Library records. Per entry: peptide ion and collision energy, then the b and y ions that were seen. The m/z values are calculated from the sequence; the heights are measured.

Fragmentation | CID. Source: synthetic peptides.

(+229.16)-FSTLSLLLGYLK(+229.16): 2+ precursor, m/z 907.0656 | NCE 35
376.2757 669 y1
377.2386 220 b1
464.2707 130 b2
489.3598 330 y2
524.8521 20 y7++
565.3184 170 b3
568.3680 30 y8++
652.4232 290 y3
675.4339 30 y10++
678.4024 380 b4
709.4446 819 y4
765.4344 290 b5
822.5287 959 y5
878.5185 659 b6
935.6127 410 y6
991.6025 999 b7
1048.6968 230 y7
1104.6866 619 b8
1135.7288 270 y8
1161.7081 160 b9
1248.8129 70 y9
1324.7714 160 b10
1349.8606 80 y10
1436.8926 310 y11
1437.8555 220 b11

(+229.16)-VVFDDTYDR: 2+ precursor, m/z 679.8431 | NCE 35
329.2386 190 b1
428.3070 160 b2
453.2092 20 y3
554.2569 999 y4
575.3754 80 b3
669.2839 430 y5
690.4024 519 b4
784.3108 50 y6
805.4293 839 b5
906.4770 100 b6
931.3792 130 y7
1030.4476 250 y8
1069.5403 50 b7
1184.5673 360 b8

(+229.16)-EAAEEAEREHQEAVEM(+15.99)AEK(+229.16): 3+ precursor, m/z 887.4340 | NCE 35
376.2757 176 y1
501.2870 59 b3
576.3555 59 y3
622.8015 59 b9++
630.3297 59 b4
691.3309 59 b10++
723.3909 59 y4
755.3602 118 b11++
759.3722 59 b5
819.8815 235 b12++
851.4250 176 y12++
852.4334 118 y5
855.4000 999 b13++
904.9343 176 b14++
951.5018 59 y6
959.4519 59 b7
969.4556 235 b15++
1143.0131 118 b18++
1151.5815 59 y8
1244.5956 59 b9

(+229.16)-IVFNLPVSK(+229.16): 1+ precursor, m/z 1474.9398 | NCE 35
442.3227 60 b2
463.3078 120 y2
562.3762 20 y3
589.3911 110 b3
659.4290 999 y4
703.4340 629 b4
772.5130 260 y5
816.5181 869 b5
886.5559 160 y6
913.5709 70 b6
1012.6393 340 b7
1033.6244 370 y7
1099.6713 270 b8
1132.6927 410 y8

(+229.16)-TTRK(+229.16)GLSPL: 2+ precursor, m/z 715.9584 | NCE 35
229.1547 139 y2
316.1867 55 y3
331.2179 83 b1
432.2656 42 b2
473.3159 222 b4++
500.3293 83 y7++
501.8267 194 b5++
550.8531 166 y8++
558.3687 805 b6++
588.3667 444 b3
601.8847 999 b7++
650.4111 846 b8++
843.5501 250 y6
945.6246 28 b4
999.6512 83 y7
1002.6461 42 b5
1100.6989 153 y8
1115.7301 194 b6
1202.7621 333 b7